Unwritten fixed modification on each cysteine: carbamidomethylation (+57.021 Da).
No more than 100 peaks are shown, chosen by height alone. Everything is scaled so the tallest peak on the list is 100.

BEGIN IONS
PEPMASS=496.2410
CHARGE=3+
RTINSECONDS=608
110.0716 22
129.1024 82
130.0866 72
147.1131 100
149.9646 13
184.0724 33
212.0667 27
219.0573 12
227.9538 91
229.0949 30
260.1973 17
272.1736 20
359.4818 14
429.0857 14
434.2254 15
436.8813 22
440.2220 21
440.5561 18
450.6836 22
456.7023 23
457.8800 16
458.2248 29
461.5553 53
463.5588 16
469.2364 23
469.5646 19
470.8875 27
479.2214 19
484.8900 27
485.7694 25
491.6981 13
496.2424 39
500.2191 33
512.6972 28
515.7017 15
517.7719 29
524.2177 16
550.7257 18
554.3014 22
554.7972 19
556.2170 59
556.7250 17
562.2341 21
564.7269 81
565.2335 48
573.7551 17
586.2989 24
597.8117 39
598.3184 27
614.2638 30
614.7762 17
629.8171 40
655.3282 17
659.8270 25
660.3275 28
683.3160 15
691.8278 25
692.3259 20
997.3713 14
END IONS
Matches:
1. NNSHM[Oxidation]NREEVIK (99%)
Formula: C59H99N21O22S | Error: +1.2 ppm | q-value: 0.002 | Observed mass: 1485.701 Da | Residues whose order the peaks leave open: M5-E9
Fragment matches:
ion	m/z
y1+	147.1131
y2+	260.1973
y8++	517.7719
y9++	586.2989
y10++	629.8171
y11+++	458.2248
b2+	229.0949
b9++	564.7269
b10++	614.2638
y1-H2O+	129.1024
y1-NH3+	130.0866
y8-CH4SO++	485.7694
y9-CH4SO++	554.3014
b2-NH3+	212.0667
b8-NH3++	491.6981
b9-NH3++	556.2170
precursor+++	496.2424
imm. H	110.0716
b9++ isotope	565.2335

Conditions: The study's record names Mus musculus and Heterocephalus glaber. Conditions of this sample: extract: in-gel tryptic digest. The digestion used trypsin. Note that the data were acquired on Orbitrap Exploris 480 with HCD fragmentation.